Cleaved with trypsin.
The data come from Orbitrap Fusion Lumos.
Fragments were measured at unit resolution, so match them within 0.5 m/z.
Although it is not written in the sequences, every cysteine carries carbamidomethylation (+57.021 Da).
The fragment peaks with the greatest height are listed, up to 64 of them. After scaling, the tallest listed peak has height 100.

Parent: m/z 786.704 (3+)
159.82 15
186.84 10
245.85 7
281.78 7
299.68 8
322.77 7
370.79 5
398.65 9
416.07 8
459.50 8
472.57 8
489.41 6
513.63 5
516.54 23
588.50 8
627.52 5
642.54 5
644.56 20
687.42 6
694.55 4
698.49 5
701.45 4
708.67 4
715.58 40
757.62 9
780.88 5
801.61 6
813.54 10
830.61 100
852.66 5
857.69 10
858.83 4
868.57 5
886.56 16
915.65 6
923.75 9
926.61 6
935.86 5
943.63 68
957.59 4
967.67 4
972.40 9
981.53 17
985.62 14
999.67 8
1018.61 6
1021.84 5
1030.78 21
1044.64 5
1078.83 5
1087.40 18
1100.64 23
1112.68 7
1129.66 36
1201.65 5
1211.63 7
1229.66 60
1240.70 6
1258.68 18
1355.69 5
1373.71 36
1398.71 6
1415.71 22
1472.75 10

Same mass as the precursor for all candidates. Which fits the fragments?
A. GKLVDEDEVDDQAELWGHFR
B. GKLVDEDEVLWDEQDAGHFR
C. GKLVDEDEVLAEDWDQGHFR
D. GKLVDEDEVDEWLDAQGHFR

GKLVDEDEVDEWLDAQGHFR, labeled D. Matches among the b and y ions: 21 for A, 20 for B, 21 for C and 32 for D.

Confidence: almost certain, 99%
Peak assignments: y(3) at 459.50, y(4) at 516.54, y(5) at 644.56, y(5)²⁺ at 322.77, y(6) at 715.58, y(7) at 830.61, y(7)²⁺ at 416.07, y(8) at 943.63, y(8)²⁺ at 472.57, y(9) at 1129.66, y(10) at 1258.68, y(11) at 1373.71, y(12) at 1472.75, y(13)²⁺ at 801.61, y(15)²⁺ at 923.75, y(17)²⁺ at 1030.78, y(18)²⁺ at 1087.40, b(4) at 398.65, b(5) at 513.63, b(6) at 642.54, b(7) at 757.62, b(8) at 886.56, b(9) at 985.62, b(10) at 1100.64, b(11) at 1229.66, b(12) at 1415.71, b(12)²⁺ at 708.67, y(5)-NH3 at 627.52, y(6)-NH3 at 698.49, y(8)-NH3 at 926.61, y(9)-NH3 at 1112.68, y(10)-H2O at 1240.70, b(8)-H2O at 868.57, b(9)-H2O at 967.67, b(11)-H2O at 1211.63, b(12)-NH3 at 1398.71, a(9) at 957.59, y(7)-NH3 or b(14)-H2O²⁺ at 813.54, y(16)-H2O²⁺ or y(16)-NH3²⁺ at 972.40